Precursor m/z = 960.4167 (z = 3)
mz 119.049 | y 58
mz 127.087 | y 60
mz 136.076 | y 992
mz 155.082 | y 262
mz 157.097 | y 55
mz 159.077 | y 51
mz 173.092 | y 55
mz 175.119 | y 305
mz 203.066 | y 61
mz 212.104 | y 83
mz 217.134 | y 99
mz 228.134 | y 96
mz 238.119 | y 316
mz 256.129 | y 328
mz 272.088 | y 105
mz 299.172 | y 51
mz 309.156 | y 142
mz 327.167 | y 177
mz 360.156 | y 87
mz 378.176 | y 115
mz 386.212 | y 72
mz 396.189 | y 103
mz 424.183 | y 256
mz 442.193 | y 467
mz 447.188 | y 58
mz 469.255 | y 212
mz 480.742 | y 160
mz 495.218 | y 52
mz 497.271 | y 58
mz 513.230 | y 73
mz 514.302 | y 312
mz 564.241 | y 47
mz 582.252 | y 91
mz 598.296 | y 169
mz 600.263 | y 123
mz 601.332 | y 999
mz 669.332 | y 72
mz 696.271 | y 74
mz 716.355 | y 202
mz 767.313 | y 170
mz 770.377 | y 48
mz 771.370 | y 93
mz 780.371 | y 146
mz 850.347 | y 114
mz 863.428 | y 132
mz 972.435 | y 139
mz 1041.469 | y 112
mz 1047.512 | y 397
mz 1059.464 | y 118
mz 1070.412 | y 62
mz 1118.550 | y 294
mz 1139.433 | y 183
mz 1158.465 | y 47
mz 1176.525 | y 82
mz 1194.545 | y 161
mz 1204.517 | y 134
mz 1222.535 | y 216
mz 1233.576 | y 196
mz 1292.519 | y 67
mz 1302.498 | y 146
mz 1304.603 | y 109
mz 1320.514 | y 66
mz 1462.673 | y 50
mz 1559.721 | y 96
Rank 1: RTQT(+79.97)EATSDSYPGTADASPFDSPLER (medium); else RT(+79.97)QTEATSDSYPGTADASPFDSPLER (very low)
Positional isomers that this scan does not fully resolve.
Organism: Neurospora crassa
Interpreted peaks for the leading candidate: 127.087 = PG-CO internal, 136.076 = imm. Y, 155.082 = PG internal, 159.077 = GT internal, 173.092 = AT internal, 175.119 = y1, 203.066 = SD internal, 238.119 = PGT-H2O internal, 256.129 = PGT internal, 327.167 = PGTA internal, 360.156 = PFD internal, 386.212 = b3, 442.193 = PGTAD internal, 447.188 = SPFD internal, 469.255 = b4-H3PO4, 480.742 = y8++, 497.271 = y4-NH3, 513.230 = PGTADA internal, 514.302 = y4, 598.296 = b5-H3PO4, 601.332 = y5, 669.332 = b6-H3PO4, 696.271 = b5, 716.355 = y6, 767.313 = b6, 770.377 = b7-H3PO4, 771.370 = y15-H2O++, 780.371 = y15++, 850.347 = b7-H2O, 863.428 = y7, 972.435 = b9-H3PO4, 1047.512 = y9, 1059.464 = b10-H3PO4, 1070.412 = b9, 1118.550 = y10, 1139.433 = b10-H2O, 1222.535 = b11-H3PO4, 1233.576 = y11, 1292.519 = a11, 1302.498 = b11-H2O, 1304.603 = y12, 1320.514 = b11, 1462.673 = y14, 1559.721 = y15

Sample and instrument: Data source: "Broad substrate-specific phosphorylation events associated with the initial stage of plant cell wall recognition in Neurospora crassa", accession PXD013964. Biological source: Neurospora crassa. The sample: strain: FGSC 2489; genotype: wild type; medium: Vogel's salts, pre-grown on 2% sucrose; treatment: D-galacturonic acid + L-rhamnose; dose: 1 mM each; time: 2 minute; extract: IMAC phosphopeptide enrichment. Digestion was done with trypsin. These spectra were measured on Q Exactive.